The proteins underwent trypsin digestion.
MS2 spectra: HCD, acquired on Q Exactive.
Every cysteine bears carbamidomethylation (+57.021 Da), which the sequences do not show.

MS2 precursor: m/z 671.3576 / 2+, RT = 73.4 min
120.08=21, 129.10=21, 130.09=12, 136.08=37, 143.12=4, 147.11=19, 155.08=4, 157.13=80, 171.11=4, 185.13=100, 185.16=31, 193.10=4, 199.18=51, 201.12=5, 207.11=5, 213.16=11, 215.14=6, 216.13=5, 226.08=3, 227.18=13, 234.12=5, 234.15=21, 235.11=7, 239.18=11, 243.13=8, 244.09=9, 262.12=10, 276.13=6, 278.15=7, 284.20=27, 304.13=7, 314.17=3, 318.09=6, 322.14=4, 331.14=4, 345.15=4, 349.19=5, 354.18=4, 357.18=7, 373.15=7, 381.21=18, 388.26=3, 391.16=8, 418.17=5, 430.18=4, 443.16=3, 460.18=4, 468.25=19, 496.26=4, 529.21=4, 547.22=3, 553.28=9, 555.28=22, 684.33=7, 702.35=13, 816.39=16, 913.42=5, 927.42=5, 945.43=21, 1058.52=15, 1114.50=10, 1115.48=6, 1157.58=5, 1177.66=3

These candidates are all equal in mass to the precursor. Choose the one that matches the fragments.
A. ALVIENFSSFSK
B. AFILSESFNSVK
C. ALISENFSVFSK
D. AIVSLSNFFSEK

Answer: A, ALVIENFSSFSK. b and y ions that find a matching peak: 12 for A, 1 for B, 5 for C and 5 for D.

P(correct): 0.99
Fragment assignments:
120.08: immonium F
129.10: y1-H2O
130.09: y1-NH3
147.11: y1
157.13: a2
185.13: b2
185.16: internal LV-CO
207.11: internal FS-CO
213.16: internal LV
215.14: internal IE-CO
216.13: y2-H2O
226.08: internal EN-H2O
234.12: internal NF-CO
234.15: y2
235.11: internal FS
243.13: internal IE
244.09: internal EN
262.12: internal NF
284.20: b3
304.13: internal FSS-H2O
322.14: internal FSS
357.18: internal IEN
373.15: internal ENF-H2O
381.21: y3
391.16: internal ENF
468.25: y4
555.28: y5
702.35: y6
816.39: y7
927.42: y8-H2O
945.43: y8
1058.52: y9
1157.58: y10
Probable co-eluting peptide: IISGGPMMGFAMK (2+, m/z 670.33): b2 227.18, y2 278.15, y3 349.19, y4 496.26, y5 553.28, y6 684.33